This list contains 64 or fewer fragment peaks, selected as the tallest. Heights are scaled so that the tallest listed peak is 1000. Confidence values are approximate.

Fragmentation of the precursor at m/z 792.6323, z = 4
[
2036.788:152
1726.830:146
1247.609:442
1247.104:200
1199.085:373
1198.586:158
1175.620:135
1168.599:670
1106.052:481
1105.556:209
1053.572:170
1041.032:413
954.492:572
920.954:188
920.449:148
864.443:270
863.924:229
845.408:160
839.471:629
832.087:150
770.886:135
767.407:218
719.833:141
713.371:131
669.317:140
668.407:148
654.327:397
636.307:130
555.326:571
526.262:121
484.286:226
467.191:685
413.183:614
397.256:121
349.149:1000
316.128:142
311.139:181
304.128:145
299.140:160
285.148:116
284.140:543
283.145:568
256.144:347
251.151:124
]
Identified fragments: y3 (397.256) | y4 (484.286) | y5 (555.326) | y6 (668.407) | y8 (839.471) | y9 (954.492) | y10 (1053.572) | y11 (1168.599) | y13^2+ (713.371) | y14^2+ (770.886) | y15 (1726.830) | y15^2+ (863.924) | y16^2+ (920.449) | y18^2+ (1041.032) | y19^2+ (1105.556) | y20^2+ (1198.586) | y21^2+ (1247.104) | b3 (349.149) | internal-HI (251.151) | internal-PW-28 (256.144) | internal-FY-28 (283.145) | internal-PW (284.140) | internal-FY (311.139) | internal-WE (316.128) | internal-PWE (413.183) | internal-PWEL (526.262) | internal-PWELQ (654.327) | internal-PWELQI (767.407) | y16^2+ isotope (920.954) | y19^2+ isotope (1106.052) | y20^2+ isotope (1199.085) | y21^2+ isotope (1247.609)
First choice: SNFYYPWELQIWDEKDVDGNIASHIK (prob. 99%)
Modifications: none | Molecular formula: C147H207N35O44 | Mass error: -1.1 ppm | Bonds covered: 17 of 25 | From protein: GTP pyrophosphokinase (IGS65_002275, A0AAX1K3H9) | Measured neutral mass: 3166.500 Da | Stretches of unproven order: S1-F3, L9-Q10, E14-K15, G19-N20, H24-K26

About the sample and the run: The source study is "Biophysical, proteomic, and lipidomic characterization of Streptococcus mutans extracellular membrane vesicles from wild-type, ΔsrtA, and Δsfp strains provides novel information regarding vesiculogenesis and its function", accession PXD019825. The sample was sourced from Streptococcus mutans serotype C. Experimental condition: material: cytoplasmic membrane; medium: Terleckyj defined medium; genotype: sfp deletion. Proteins were proteolysed with trypsin. The instrument was Q Exactive HF.